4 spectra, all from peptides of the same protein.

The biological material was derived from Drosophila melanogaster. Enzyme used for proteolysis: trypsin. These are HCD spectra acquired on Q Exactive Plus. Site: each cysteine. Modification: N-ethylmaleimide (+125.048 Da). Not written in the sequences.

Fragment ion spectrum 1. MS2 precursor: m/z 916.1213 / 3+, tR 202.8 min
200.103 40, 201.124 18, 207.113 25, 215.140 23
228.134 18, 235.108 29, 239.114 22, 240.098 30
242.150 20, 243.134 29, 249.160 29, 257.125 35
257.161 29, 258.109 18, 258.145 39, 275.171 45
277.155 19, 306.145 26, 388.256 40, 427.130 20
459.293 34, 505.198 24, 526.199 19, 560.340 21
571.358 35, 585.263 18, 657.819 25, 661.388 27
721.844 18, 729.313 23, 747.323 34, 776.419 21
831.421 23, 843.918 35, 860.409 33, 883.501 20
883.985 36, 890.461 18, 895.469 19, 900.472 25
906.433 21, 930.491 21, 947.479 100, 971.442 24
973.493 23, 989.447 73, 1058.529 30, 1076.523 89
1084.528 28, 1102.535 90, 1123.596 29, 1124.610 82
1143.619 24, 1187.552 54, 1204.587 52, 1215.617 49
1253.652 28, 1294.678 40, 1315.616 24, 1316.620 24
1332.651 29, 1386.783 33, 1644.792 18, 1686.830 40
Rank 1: ELLDM(ox)ELELIAQQQEGNDTTAIQK
Probability: 0.99
Close rivals: none
Fragment assignments:
y9	947.479
b9	1102.535
y10	1076.523
b8	989.447
y11-NH3	1187.552
y11	1204.587
b10	1215.617
y2	275.171
internal AQ	200.103
y3	388.256
y2-NH3	258.145
internal QQ	257.125
y4	459.293
b6	747.323
b7	860.409
internal QE-H2O	240.098
y12	1332.651
b2	243.134
y2-H2O	257.161
b9-H2O	1084.528
y6	661.388
y12-H2O++	657.819
y12-NH3 M+1	1316.620
y12-NH3	1315.616
internal LDM(ox)E	505.198
b8-H2O	971.442
b6-H2O	729.313
a2	215.140
y5	560.340
y7	776.419
internal IQ	242.150
internal QE	258.109
y8	890.461
y13-H2O++	721.844

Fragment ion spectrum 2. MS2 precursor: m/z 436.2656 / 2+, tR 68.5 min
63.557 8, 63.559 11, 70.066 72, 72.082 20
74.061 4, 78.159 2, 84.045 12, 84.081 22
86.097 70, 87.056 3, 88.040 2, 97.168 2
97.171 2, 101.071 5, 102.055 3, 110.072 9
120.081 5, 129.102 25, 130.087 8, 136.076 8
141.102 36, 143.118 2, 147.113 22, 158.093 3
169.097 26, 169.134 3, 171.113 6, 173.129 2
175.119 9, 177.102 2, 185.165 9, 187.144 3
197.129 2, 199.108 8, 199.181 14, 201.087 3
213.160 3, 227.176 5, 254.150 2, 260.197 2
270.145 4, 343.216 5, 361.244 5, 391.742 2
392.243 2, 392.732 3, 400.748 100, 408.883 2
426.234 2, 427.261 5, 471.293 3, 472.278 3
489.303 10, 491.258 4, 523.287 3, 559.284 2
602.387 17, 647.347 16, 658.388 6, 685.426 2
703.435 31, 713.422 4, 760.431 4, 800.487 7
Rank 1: APTLQTIK
Probability: 0.99
Close rivals: none
Fragment assignments:
y7++	400.748
Imm-P	70.066
Imm-L/I	86.097
a2	141.102
y6	703.435
b2	169.097
y1-H2O	129.102
y1	147.113
Imm-K-NH3	84.081
y5	602.387
Imm-Q-NH3	84.045
y4	489.303
y1-NH3	130.087
internal PT	199.108
y7	800.487
internal PT-CO	171.113
p-H2O++	427.261
y6-H2O++	343.216
Imm-Q	101.071
y3	361.244
b3	270.145
Imm-T	74.061
y4-NH3	472.278
y4-H2O	471.293
y2	260.197
y6-H2O	685.426
y7-H2O++	391.742

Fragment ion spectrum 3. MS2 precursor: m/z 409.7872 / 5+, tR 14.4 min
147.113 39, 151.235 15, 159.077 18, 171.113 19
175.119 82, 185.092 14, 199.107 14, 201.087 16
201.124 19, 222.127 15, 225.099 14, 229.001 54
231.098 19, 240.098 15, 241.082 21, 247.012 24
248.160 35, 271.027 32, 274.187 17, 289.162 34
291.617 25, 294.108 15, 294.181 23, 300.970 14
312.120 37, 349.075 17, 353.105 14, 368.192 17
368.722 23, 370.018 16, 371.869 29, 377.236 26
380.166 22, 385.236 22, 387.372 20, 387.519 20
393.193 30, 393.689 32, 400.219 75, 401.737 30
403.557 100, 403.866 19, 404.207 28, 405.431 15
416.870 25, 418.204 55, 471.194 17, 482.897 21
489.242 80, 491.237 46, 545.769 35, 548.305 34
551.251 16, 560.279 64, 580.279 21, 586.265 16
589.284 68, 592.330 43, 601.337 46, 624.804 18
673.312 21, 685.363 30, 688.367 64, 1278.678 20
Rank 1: DSHNQQSASNYQHHHVR
Probability: 0.99
Close rivals: none
Fragment assignments:
y1	175.119
y9++	589.284
y8++	545.769
y4	548.305
y9+++	393.193
y5	685.363
b5++	291.617
y10+++	416.870
y9-H2O++	580.279
y10++	624.804
y2	274.187

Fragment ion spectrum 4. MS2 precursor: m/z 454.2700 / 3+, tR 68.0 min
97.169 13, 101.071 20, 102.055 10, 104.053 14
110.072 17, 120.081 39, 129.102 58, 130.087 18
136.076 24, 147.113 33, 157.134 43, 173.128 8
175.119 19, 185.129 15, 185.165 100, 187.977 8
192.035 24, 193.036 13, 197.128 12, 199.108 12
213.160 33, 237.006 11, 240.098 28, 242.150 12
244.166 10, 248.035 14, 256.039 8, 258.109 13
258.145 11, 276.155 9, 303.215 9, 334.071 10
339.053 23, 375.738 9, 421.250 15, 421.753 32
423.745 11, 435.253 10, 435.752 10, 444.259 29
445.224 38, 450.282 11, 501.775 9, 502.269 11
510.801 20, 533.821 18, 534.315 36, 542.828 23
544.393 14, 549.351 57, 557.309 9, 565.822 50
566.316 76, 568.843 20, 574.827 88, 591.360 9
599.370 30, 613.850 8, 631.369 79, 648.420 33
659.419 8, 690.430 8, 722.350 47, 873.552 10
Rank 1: VLQM(ox)TIDKLRK
Probability: 0.99
Close rivals: none
Fragment assignments:
a2	185.165
y9++	574.827
y10++	631.369
y9-NH3++	566.316
y1-H2O	129.102
y9-H2O++	565.822
b2	213.160
y1	147.113
y10-CH4SO++	599.370
y9-CH4SO++	542.828
y8++	510.801
Imm-Q	101.071
y1-NH3	130.087
y10+++	421.250
y4	544.393
Imm-M	104.053
y7	873.552
y2	303.215
y5	659.419

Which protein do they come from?
Zinc finger protein swm (swm, Q9VIV2).

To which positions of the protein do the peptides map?
DSHNQQSASNYQHHHVR (180-196), APTLQTIK (798-805), VLQMTIDKLRK (806-816), ELLDMELELIAQQQEGNDTTAIQK (850-873).

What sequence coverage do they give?
60 of 1062 residues; coverage 6%.